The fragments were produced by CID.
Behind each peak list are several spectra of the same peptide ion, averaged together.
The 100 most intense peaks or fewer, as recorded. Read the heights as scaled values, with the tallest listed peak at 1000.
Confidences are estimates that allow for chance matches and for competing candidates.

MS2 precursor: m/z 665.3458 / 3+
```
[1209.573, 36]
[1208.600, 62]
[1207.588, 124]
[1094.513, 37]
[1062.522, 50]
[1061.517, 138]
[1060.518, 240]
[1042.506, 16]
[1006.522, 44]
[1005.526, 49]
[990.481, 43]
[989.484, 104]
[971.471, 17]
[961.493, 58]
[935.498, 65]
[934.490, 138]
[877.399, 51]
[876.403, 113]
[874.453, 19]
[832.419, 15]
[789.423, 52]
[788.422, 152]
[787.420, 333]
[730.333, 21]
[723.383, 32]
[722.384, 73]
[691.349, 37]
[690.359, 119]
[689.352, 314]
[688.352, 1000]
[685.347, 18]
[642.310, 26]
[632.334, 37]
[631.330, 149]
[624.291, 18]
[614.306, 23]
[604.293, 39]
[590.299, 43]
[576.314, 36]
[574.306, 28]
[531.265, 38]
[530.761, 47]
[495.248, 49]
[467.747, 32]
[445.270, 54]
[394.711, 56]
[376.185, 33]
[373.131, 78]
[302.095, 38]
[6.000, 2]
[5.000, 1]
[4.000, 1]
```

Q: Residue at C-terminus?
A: Lysine (K).

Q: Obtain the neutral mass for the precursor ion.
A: 1993.016 Da, found by subtracting 1.00728 from the m/z and multiplying the difference by 3.

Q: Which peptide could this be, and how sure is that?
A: ADDALKDFLAFVGGEANLK
Probability correct: 99%

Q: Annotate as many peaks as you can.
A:
y7: 688.35
y8: 787.42
y7 isotope: 689.35
b10: 1060.52
y8 isotope: 788.42
y6: 631.33
b10 isotope: 1061.52
y9: 934.49
b11: 1207.59
y7 2nd isotope: 690.36
b8: 876.40
b9: 989.48
b4: 373.13
y9 isotope: 935.50
b11 isotope: 1208.60
a9: 961.49
y4: 445.27
y8 2nd isotope: 789.42
b8 isotope: 877.40
b10 2nd isotope: 1062.52
b9++: 495.25
y10: 1005.53
b10++: 530.76
y10 isotope: 1006.52
b9 isotope: 990.48
b11++: 604.29
b10++ isotope: 531.27
b3: 302.10
y6 isotope: 632.33
int(DFL): 376.19
y9++: 467.75
y5: 574.31
b6: 614.31
b9-H2O: 971.47
b10-H2O: 1042.51